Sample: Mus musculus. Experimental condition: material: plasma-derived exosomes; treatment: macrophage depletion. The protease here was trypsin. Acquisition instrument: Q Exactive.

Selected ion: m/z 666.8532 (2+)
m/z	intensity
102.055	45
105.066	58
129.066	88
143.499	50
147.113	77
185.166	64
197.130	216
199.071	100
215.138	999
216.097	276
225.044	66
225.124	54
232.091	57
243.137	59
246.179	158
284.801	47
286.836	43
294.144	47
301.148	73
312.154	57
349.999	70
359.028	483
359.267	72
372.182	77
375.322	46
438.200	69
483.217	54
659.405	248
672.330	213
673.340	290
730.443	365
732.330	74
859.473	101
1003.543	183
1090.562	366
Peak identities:
147.11,y1
246.18,y2
359.27,y3
659.41,y6
730.44,y7
859.47,y8
1003.54,y10
1090.56,y11
243.14,b2
225.12,b2-18
312.15,b3-18
102.06,a1
215.14,a2
232.09,int(SGS)
301.15,int(SNV)
Proposed sequence: EISGSEASNVIVK
Probability: 99%
Modified residues: none
Formula: C56H97N15O22
Calculated mass: 1331.6933 Da
Explained intensity: 55%
Backbone bonds with an ion: 8 of 12
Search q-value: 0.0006
Measured neutral mass: 1331.692 Da